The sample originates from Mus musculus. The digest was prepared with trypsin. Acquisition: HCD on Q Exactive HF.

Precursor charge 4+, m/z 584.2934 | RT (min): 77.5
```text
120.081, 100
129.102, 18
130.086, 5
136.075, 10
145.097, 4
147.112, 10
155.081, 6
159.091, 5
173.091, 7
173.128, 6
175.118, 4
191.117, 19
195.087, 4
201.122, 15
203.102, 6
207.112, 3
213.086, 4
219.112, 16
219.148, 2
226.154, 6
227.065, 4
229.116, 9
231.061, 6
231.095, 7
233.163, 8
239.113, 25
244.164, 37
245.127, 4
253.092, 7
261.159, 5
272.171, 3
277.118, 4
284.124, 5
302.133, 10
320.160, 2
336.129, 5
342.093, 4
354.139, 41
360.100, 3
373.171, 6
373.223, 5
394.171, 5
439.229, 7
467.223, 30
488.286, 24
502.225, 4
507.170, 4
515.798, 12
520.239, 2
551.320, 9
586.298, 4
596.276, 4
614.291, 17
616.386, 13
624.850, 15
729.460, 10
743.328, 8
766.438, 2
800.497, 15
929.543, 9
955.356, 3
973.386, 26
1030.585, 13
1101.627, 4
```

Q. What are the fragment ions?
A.
  147.112 y1 +K
  244.164 y2 +P
  488.286 y4 +PF
  616.386 y5 +K
  729.460 y6 +I
  800.497 y7 +A
  929.543 y8 +E
  1030.585 y9 +T
  515.798 y9^2+
  1101.627 y10 +A
  551.320 y10^2+
  624.850 y11^2+ +F
  239.113 b2 +TH
  354.139 b3 +D
  467.223 b4 +I
  614.291 b5 +F
  743.328 b6 +E
  973.386 b8 +DD
  129.102 y1-H2O
  130.086 y1-NH3
  226.154 y2-H2O
  373.223 y3-H2O
  336.129 b3-H2O
  596.276 b5-H2O
  439.229 a4
  586.298 a5
  145.097 int AT-CO
  155.081 int AT-H2O
  173.091 int AT
  191.117 int FA-CO
  201.122 int DI-CO
  203.102 int TE-CO
  213.086 int TE-H2O
  219.112 int FA
  229.116 int DI
  231.061 int DD
  231.095 int TE
  233.163 int IF-CO
  245.127 int PF
  253.092 int HD
  261.159 int IF
  277.118 int FE
  284.124 int ATE-H2O
  302.133 int ATE
  320.160 int FAT
  342.093 int EDD-H2O
  360.100 int EDD
  373.171 int ATEA
  507.170 int FEDD
  120.081 imm. F

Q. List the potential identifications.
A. THDIFEDDIFATEAIKPFPK
Confidence in the match: 0.99

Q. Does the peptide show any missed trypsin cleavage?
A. No site was missed.

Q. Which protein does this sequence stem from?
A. WASH complex subunit 2 (Washc2, Q6PGL7), residues 1224 to 1243.

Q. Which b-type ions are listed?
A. b2, b3, b4, b5, b6 and b8.

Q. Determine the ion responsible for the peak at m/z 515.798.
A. At m/z 515.798: y9^2+, corresponding to the last 9 residues (TEAIKPFPK), charge 2+.